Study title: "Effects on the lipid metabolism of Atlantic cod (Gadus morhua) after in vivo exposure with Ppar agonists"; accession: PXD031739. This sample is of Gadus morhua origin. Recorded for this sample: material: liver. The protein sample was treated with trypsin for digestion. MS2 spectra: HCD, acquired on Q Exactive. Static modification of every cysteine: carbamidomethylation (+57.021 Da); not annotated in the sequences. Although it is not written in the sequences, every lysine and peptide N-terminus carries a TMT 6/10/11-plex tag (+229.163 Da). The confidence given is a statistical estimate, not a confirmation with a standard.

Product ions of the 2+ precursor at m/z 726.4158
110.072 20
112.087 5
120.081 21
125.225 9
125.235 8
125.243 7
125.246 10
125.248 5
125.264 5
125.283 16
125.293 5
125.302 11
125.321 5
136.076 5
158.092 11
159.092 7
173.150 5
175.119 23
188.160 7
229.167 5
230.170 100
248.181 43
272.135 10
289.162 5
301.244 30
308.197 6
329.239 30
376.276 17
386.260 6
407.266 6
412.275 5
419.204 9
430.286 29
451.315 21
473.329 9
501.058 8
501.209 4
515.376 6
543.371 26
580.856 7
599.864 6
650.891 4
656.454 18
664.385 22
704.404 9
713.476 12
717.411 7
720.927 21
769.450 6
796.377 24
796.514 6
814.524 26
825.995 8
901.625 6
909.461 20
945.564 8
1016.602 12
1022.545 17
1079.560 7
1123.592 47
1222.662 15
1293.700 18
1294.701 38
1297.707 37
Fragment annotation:
* 230.170 = tag ion
* 1123.592 = y11
* 329.239 = b1
* 301.244 = a1
* 430.286 = b2
* 814.524 = b6
* 543.371 = b3
* 796.377 = y8
* 175.119 = y1
* 120.081 = F immonium
* 909.461 = y9
* 656.454 = b4
* 1022.545 = y10
* 713.476 = b5
* 1016.602 = b8
* 158.092 = y1-NH3
* 272.135 = y3-NH3
* 419.204 = y4-NH3
* 945.564 = b7
* 717.411 = precursor-H2O²⁺
* 515.376 = a3
* 796.514 = b6-H2O
* 289.162 = y3
* 112.087 = R-NH3 immonium
* 412.275 = b2-H2O
Interpretation: VTLLGTMAFGGR - 0.99
PTMs: only the fixed ones | Formula: C62[13C]4H111N16[15N]O17S | Theoretical neutral mass: 1450.8169 Da | Precursor error: +0.1 ppm | Bond coverage: 10 of 11 | Protein match: Aldo-keto reductase family 7, member A3 (aflatoxin aldehyde reductase) (akr7a3, A0A8C4YXL0) | Cleavage: one end was not made by the enzyme | Residues whose order the peaks leave open: none